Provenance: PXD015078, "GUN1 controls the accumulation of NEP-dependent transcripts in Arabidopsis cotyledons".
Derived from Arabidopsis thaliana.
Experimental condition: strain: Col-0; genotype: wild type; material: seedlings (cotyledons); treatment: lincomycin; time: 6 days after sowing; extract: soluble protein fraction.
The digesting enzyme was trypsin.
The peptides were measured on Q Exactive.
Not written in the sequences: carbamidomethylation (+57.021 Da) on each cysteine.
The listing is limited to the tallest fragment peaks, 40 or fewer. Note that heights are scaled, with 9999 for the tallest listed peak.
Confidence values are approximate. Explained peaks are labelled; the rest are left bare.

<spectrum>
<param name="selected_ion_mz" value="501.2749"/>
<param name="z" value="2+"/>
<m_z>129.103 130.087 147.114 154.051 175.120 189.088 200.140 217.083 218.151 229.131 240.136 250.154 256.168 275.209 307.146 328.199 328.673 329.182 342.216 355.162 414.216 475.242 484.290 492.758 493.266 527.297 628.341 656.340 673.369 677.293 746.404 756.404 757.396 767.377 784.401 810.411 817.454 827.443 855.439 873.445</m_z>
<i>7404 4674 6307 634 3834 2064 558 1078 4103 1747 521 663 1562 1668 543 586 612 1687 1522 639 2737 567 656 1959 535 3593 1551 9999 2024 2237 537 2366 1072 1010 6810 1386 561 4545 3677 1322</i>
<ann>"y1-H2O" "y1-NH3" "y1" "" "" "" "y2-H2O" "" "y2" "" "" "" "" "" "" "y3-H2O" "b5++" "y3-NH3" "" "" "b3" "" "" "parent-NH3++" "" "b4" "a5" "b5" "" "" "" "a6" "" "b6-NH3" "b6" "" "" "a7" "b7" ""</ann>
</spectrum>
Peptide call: RQEIEQAK
Confidence in the match: 99%
Calculated mass: 1000.5302 Da
Matched intensity: 70%
Bond coverage: 5 of 7
Precursor neutral mass: 1000.535 Da